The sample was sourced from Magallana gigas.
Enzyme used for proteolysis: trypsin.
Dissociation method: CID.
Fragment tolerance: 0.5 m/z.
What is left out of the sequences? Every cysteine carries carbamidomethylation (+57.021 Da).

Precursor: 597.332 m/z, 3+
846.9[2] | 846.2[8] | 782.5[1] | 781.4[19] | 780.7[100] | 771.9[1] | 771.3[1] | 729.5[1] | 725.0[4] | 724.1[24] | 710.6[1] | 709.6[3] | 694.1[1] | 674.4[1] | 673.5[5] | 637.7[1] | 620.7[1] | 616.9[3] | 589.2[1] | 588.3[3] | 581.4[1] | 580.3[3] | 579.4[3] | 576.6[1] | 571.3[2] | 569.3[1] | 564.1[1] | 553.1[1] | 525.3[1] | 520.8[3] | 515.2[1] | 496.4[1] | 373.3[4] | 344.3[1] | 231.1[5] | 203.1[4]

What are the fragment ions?
- y3 +PEK, 373.3
- y10(2+), 616.9
- y11(2+) +L, 673.5
- y12(2+) +T, 724.1
- y13(2+) +I, 780.7
- y13(3+), 520.8
- y14(2+) +M, 846.2
- b2 +VM, 231.1
- b12(2+), 709.6
- a2, 203.1

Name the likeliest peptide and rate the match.
VMITLQLFDKIDPEK (confident, 99%)

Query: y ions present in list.
y3, y10, y11, y12, y13 and y14.

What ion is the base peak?
The m/z 780.7 peak is y13(2+), meaning the last 13 residues (ITLQLFDKIDPEK), charge 2+.

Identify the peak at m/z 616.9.
That's y10(2+) at m/z 616.9, in other words the last 10 residues (QLFDKIDPEK), charge 2+.

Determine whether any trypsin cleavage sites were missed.
n = 1; after K10.